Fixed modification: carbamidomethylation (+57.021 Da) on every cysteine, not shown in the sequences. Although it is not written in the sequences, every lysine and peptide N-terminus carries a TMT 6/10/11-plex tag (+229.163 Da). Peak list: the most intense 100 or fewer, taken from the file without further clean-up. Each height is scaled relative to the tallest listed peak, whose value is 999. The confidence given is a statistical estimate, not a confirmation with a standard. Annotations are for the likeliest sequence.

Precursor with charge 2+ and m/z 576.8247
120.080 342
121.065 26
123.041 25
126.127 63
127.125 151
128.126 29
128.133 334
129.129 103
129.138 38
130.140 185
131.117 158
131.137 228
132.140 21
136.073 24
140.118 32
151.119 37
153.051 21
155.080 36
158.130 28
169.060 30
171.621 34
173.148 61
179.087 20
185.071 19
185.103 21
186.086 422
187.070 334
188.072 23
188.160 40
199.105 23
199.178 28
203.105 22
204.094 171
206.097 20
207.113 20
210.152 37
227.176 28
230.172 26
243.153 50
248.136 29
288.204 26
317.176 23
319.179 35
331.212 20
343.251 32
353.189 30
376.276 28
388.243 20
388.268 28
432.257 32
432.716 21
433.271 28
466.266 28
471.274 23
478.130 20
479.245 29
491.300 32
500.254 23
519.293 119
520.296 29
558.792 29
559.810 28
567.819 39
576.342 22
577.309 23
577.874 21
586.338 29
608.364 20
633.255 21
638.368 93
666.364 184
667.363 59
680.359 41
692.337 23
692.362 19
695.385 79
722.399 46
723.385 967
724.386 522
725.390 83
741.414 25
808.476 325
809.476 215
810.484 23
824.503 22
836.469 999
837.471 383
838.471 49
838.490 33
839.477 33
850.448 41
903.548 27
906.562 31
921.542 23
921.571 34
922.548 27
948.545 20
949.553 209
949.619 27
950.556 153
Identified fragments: F immonium 120.080 | reporter 126.127 | reporter 127.125 | reporter 128.126 | reporter 128.133 | reporter 129.129 | reporter 129.138 | reporter 130.140 | reporter 131.137 | reporter iso1 132.140 | y2-H2O 186.086 | y2-NH3 187.070 | y2-NH3 iso1 188.072 | LL-CO internal 199.178 | y2 204.094 | LL internal 227.176 | y3 317.176 | b1 331.212 | b2 432.257 | a3 491.300 | b3 519.293 | b3 iso1 520.296 | precursor-H2O(2+) 567.819 | a4 638.368 | b4 666.364 | b4 iso1 667.363 | a5 695.385 | b5 723.385 | b5 iso1 724.386 | b5 iso2 725.390 | a6 808.476 | a6 iso1 809.476 | a6 iso2 810.484 | b6 836.469 | b6 iso1 837.471 | b6 iso2 838.471 | b6 iso3 839.477 | b7 949.553 | b7 iso1 950.556
Peptide call: TTSFGLLQG
ID confidence: confident, 99%
Modifications: only the fixed ones; Formula: C49[13C]4H86N11[15N]O16; Monoisotopic mass: 1151.6389 Da; Mass error: -3.5 ppm; Explained intensity: 80%; Backbone bonds with an ion: 7 of 8; Cleavage: one end was not made by the enzyme; Residues the ladder does not order: Q8-G9

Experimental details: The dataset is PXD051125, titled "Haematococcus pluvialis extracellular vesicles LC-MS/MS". Sample conditions: organism: Haematococcus pluvialis; material: extracellular vesicles from culture medium; treatment: high light (350 µmol/m2/s) and sodium acetate (45 mM) stress; extract: exosome protein extraction kit, tryptic peptides; method: TMT labelling, HPLC fractionation, LC-MS/MS. Enzyme: trypsin.